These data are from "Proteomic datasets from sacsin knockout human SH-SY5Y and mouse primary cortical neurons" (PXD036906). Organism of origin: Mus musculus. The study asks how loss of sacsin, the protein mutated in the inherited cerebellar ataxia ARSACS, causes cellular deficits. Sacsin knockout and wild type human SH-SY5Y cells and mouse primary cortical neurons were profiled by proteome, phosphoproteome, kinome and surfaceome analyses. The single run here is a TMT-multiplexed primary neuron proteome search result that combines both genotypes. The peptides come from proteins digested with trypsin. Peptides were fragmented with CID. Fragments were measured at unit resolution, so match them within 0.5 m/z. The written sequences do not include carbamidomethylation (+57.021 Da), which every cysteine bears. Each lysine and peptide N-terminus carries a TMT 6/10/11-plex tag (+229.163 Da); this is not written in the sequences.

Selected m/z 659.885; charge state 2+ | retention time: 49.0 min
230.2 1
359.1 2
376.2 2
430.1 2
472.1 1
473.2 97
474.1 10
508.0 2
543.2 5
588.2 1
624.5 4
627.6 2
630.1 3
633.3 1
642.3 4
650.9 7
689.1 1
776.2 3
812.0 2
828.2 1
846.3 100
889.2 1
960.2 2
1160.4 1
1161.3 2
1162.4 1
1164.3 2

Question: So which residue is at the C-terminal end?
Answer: K, lysine.

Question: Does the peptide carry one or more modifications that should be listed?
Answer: Negative.

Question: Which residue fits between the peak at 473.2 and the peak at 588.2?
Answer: A residue mass of 115.0, that of aspartate (D), matches the observed gap of 115.0.

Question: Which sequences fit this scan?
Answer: EALSTDPK
How sure: very strong
Could also be: none in contention

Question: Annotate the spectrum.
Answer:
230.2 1 ?
359.1 2 ?
376.2 2 y1
430.1 2 b2
472.1 1 ?
473.2 97 y2
474.1 10 y2 13C
508.0 2 ?
543.2 5 b3
588.2 1 y3
624.5 4 ?
627.6 2 ?
630.1 3 b4
633.3 1 ?
642.3 4 ?
650.9 7 precursor-H2O^2+
689.1 1 ?
776.2 3 y5
812.0 2 ?
828.2 1 ?
846.3 100 b6
889.2 1 ?
960.2 2 ?
1160.4 1 ?
1161.3 2 ?
1162.4 1 ?
1164.3 2 ?

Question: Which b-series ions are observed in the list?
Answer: b2, b3, b4 and b6.